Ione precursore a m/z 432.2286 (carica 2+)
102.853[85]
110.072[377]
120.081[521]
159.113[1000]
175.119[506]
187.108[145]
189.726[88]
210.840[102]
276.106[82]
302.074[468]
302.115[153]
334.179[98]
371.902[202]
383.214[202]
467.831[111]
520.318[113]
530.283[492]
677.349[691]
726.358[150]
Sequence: SVFFAHR 0.98
Modified residues: none; Chemical formula: C41H58N12O9; Calculated mass: 862.4450 Da; Mass error: -2.7 ppm; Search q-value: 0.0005; Measured neutral mass: 862.443 Da; Order not shown by the fragments: S1-V2, A5-H6
Peak labels:
m/z 110.07: immonium H
m/z 120.08: immonium F
m/z 159.11: a2
m/z 175.12: y1
m/z 187.11: b2
m/z 334.18: b3
m/z 383.21: y3
m/z 530.28: y4
m/z 677.35: y5

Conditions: Organism of origin: Arabidopsis thaliana. Conditions of this sample: strain: Columbia-0; genotype: wild type. Proteolytic enzyme: trypsin. MS/MS on Q Exactive HF, fragmentation by HCD.